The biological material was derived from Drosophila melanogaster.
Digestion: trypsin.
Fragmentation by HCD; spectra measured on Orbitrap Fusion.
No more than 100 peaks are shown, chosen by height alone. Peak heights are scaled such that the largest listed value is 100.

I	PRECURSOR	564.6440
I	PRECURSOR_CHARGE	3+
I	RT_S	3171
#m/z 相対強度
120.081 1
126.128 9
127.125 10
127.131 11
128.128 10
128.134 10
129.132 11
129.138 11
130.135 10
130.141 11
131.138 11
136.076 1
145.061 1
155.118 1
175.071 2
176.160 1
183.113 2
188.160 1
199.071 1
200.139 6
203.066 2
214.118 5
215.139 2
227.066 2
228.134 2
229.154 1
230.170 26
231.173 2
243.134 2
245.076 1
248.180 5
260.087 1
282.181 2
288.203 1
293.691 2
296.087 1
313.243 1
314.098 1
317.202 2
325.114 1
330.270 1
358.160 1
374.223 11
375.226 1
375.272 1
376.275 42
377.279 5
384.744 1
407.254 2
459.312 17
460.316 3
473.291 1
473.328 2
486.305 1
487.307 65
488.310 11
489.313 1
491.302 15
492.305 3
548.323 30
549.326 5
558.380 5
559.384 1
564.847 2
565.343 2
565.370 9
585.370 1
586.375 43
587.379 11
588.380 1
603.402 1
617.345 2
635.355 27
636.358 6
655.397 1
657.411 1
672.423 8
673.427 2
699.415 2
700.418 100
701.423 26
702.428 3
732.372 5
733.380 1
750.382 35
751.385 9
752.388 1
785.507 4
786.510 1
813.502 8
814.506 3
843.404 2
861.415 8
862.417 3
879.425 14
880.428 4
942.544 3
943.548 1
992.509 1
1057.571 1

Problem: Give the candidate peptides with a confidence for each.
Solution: [+229.1629]-SGIVNIEDSGDK[+229.1629]
Chance of being right: 0.99

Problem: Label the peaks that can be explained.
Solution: 700.418 is b5, 487.307 is b3, 586.375 is b4, 376.275 is y1, 750.382 is y5, 548.323 is y3, 635.355 is y4, 701.423 is b5 isotope, 230.170 is tag ion, 459.312 is a3, 491.302 is y2, 879.425 is y6, 129.138 is reporter ion, 127.131 is reporter ion, 130.141 is reporter ion, 129.132 is reporter ion, 488.310 is b3 isotope, 374.223 is b2, 131.138 is reporter ion, 587.379 is b4 isotope, 128.134 is reporter ion, 128.128 is reporter ion, 127.125 is reporter ion, 130.135 is reporter ion, 751.385 is y5 isotope, 126.128 is reporter ion, 813.502 is b6, 861.415 is y6-H2O, 672.423 is a5, 636.358 is y4 isotope, 200.139 is int. NI-CO, 214.118 is int. VN, 377.279 is y1 isotope, 732.372 is y5-H2O, 549.326 is y3 isotope, 558.380 is a4, 880.428 is y6 isotope, 785.507 is a6, 942.544 is b7, 702.428 is b5 2nd isotope, 814.506 is b6 isotope, 862.417 is y6-H2O isotope, 460.316 is a3 isotope, 492.305 is y2 isotope, 317.202 is b1, 227.066 is int. ED-H2O, 175.071 is int. DS-CO, 243.134 is int. IE, 673.427 is a5 isotope, 617.345 is y4-H2O, 228.134 is int. NI, 215.139 is int. IE-CO, 203.066 is int. DS, 231.173 is tag ion isotope, 358.160 is int. IED, 145.061 is int. SG, 489.313 is b3 2nd isotope, 1057.571 is b8, 245.076 is int. ED, 992.509 is y7, 375.226 is b2 isotope, 473.291 is y2-H2O, 588.380 is b4 2nd isotope, 752.388 is y5 2nd isotope, 260.087 is int. DSG, 733.380 is y5-H2O isotope, 559.384 is a4 isotope, 943.548 is b7 isotope, 786.510 is a6 isotope